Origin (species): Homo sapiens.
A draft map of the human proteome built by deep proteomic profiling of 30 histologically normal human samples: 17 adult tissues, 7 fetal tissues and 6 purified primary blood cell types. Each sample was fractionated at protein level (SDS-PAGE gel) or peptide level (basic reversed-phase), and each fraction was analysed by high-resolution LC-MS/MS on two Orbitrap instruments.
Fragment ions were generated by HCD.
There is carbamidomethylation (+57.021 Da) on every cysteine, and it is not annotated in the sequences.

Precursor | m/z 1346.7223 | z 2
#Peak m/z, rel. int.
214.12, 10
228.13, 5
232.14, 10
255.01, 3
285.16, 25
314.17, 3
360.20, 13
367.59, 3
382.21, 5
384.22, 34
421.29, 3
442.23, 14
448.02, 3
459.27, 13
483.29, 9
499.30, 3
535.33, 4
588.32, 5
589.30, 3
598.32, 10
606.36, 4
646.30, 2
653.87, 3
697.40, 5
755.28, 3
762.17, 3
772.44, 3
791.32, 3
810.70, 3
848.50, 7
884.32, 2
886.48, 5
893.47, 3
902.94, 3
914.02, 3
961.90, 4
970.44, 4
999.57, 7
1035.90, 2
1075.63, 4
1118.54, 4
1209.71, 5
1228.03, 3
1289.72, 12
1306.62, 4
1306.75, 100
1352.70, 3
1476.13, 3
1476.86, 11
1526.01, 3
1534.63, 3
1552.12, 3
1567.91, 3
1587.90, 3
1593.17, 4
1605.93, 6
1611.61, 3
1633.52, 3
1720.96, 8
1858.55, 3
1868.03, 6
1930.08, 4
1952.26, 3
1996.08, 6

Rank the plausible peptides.
(carb)-IGAVVDVQFDEGLPPILNALEVQGR [99%]

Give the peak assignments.
214.12 (b2+), 228.13 (internal-VQ), 232.14 (y2+), 285.16 (b3+), 314.17 (internal-VVD), 360.20 (y3+), 384.22 (b4+), 442.23 (internal-VDVQ), 459.27 (y4+), 483.29 (b5+), 535.33 (internal-PPILN), 588.32 (y5+), 598.32 (b6+), 606.36 (internal-PPILNA), 653.87 (y12++), 697.40 (b7+), 772.44 (y7+), 886.48 (y8+), 999.57 (y9+), 1209.71 (y11+), 1289.72 (y12-NH3+), 1306.75 (y12+), 1476.86 (y14+), 1587.90 (y15-H2O+), 1996.08 (y18+)

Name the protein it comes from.
ATP synthase F(1) complex subunit beta, mitochondrial (ATP5F1B, P06576), residues 67 to 91.